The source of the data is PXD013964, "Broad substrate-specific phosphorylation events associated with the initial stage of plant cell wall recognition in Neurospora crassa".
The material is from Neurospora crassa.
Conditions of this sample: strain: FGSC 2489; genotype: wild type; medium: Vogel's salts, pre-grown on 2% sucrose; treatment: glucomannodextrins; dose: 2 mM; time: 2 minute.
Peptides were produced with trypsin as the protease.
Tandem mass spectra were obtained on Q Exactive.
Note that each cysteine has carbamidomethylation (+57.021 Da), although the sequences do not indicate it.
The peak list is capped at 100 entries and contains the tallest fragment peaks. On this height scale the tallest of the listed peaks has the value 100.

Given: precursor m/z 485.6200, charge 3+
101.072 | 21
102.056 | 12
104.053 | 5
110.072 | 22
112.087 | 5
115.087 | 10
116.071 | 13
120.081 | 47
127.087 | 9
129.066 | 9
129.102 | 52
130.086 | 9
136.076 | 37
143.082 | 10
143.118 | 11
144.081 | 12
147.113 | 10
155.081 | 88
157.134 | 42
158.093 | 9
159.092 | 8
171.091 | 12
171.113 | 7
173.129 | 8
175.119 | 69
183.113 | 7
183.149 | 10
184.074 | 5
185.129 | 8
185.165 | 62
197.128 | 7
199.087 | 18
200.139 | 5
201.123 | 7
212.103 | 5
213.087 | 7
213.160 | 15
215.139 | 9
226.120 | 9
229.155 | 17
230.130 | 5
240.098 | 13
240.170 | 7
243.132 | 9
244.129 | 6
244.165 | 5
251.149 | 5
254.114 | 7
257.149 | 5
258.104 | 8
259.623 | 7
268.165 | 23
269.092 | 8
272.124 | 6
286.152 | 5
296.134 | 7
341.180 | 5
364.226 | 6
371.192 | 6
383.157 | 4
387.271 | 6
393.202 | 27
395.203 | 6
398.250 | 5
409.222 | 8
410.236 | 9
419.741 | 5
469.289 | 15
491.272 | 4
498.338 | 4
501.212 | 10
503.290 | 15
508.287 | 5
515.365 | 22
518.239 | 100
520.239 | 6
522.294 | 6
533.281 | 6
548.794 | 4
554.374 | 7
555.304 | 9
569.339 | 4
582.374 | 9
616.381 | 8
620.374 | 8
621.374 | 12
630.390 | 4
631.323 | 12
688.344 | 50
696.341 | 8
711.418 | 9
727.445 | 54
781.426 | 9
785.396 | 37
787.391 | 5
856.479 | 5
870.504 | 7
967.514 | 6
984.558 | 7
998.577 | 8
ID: RQLALEQLSIQR
Est. probability: 90%
Could also be: none in contention
Mods: none | Formula: C62H111N21O19 | Error: +1.1 ppm | Share of listed intensity explained: 13% | Organism: Neurospora crassa | Residues whose order the peaks leave open: R1-L3, S9-Q11
Peaks accounted for: 175.119: y1 | 503.290: y4 | 616.381: y5 | 398.250: b3 | 469.289: b4 | 582.374: b5 | 711.418: b6 | 158.093: y1-NH3 | 286.152: y2-NH3 | 554.374: a5 | 101.072: Imm-Q | 102.056: Imm-E | 112.087: Imm-R-NH3